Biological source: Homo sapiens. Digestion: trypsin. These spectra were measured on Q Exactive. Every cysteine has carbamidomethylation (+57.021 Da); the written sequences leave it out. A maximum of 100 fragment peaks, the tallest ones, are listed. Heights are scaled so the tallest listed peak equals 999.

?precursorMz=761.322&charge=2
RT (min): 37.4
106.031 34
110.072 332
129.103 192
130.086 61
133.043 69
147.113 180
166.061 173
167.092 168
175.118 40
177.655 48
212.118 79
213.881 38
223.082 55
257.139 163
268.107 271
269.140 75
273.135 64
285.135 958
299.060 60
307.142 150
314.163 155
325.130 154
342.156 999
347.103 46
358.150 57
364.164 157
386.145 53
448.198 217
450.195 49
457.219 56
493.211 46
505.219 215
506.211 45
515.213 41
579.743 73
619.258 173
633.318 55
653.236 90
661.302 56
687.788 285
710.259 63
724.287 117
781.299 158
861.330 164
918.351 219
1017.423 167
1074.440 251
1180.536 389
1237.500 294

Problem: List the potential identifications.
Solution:
- GFHYGVHACEGCK (0.98)

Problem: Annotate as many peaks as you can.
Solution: 147.113 -> y1 | 307.142 -> y2 | 364.164 -> y3 | 493.211 -> y4 | 653.236 -> y5 | 724.287 -> y6 | 861.330 -> y7 | 1017.423 -> y9 | 342.156 -> b3 | 505.219 -> b4 | 661.302 -> b6 | 515.213 -> b9^2 | 579.743 -> b10^2 | 129.103 -> y1-H2O | 130.086 -> y1-NH3 | 506.211 -> b9-H2O^2 | 314.163 -> a3 | 633.318 -> a6 | 347.103 -> CEG internal | 358.150 -> HYG internal | 448.198 -> FHY internal | 457.219 -> HYGV internal | 110.072 -> imm(H) | 133.043 -> imm(C(cam))

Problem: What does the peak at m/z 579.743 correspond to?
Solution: m/z 579.743 is assigned as b10^2, that is, the first 10 residues (GFHYGVHACE), charge 2+.

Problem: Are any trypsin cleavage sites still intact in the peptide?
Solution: No missed sites.

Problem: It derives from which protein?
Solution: Nuclear receptor subfamily 1 group D member 1 (NR1D1, P20393), residues 141 to 153 (other genes whose proteins hold it: 3).

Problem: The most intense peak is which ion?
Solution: m/z 342.156 represents b3, namely the first 3 residues (GFH), charge 1+.